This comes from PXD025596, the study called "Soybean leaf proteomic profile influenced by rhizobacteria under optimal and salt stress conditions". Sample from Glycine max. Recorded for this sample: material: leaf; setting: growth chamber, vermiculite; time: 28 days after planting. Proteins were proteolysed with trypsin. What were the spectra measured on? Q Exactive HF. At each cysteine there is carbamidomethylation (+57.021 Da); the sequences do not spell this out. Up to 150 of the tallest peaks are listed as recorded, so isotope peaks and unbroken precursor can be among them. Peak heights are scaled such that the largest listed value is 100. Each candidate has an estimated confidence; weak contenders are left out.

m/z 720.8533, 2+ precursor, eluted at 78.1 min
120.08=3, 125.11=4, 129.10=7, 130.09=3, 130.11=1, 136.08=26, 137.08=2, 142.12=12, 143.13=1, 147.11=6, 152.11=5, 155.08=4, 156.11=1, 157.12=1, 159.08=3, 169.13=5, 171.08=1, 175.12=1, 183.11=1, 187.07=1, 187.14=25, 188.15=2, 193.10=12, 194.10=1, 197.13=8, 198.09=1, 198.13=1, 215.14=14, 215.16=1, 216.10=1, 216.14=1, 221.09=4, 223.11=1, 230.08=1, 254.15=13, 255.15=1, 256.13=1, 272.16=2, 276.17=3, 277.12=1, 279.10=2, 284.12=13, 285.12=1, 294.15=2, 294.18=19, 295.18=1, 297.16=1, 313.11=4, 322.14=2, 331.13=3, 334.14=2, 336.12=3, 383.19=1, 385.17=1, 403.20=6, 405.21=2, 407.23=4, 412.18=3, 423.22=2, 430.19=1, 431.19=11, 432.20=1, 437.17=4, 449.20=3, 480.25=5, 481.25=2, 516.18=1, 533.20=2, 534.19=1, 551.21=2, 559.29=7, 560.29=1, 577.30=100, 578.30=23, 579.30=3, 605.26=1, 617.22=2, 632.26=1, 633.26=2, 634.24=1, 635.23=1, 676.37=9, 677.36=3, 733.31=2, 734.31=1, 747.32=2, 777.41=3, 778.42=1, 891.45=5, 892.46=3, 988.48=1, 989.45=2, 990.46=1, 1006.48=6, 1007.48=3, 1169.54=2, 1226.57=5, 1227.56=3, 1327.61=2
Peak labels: y5 (577.30); immonium Y (136.08); a2 (187.14); y5 isotope (578.30); y2 (294.18); b2 (215.14); int. PGE (284.12); b3-H2O (254.15); int. GY-CO (193.10); int. PGEF (431.19); y6 (676.37); b2-H2O (197.13); y1-H2O (129.10); y5-H2O (559.29); y9 (1006.48); y1 (147.11); y8 (891.45); y11 (1226.57); y4 (480.25); int. TGYD (437.17); int. DNT-H2O (313.11); int. PG (155.08); int. GY (221.09); y1-NH3 (130.09); y7 (777.41); immonium F (120.08); y9 isotope (1007.48); int. TG (159.08); int. GYD (336.12); int. DNT (331.13); y2-H2O (276.17); y5 2nd isotope (579.30); y8 isotope (892.46); y6 isotope (677.36); int. YD (279.10); y9-NH3 (989.45); int. TGY (322.14); immonium Y isotope (137.08); b3 (272.16); b7-H2O (747.32); y3-H2O (405.21); a2 isotope (188.15); y10 (1169.54); y3 (423.22); y4 isotope (481.25); int. GEF (334.14); y12 (1327.61); y2 isotope (295.18); y7 isotope (778.42); int. NT (216.10); b3-H2O isotope (255.15); int. PGEF isotope (432.20); y5-H2O isotope (560.29); y9-NH3 isotope (990.46); int. DN (230.08); int. EF (277.12); b2-H2O isotope (198.13); y9-H2O (988.48); int. GY-CO isotope (194.10); int. PGE isotope (285.12); b2 isotope (216.14); int. DNTV (430.19); int. VPGE (383.19); int. GE (187.07); y1-H2O isotope (130.11); int. NT-H2O (198.09)
Best hit: LTGYDNTVPGEFK, probability 99%
Chemical formula: C65H97N15O22
Mass error: -0.8 ppm
Explained intensity: 85%
Backbone bonds with an ion: 12 of 12
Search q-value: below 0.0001
Order taken from the database: none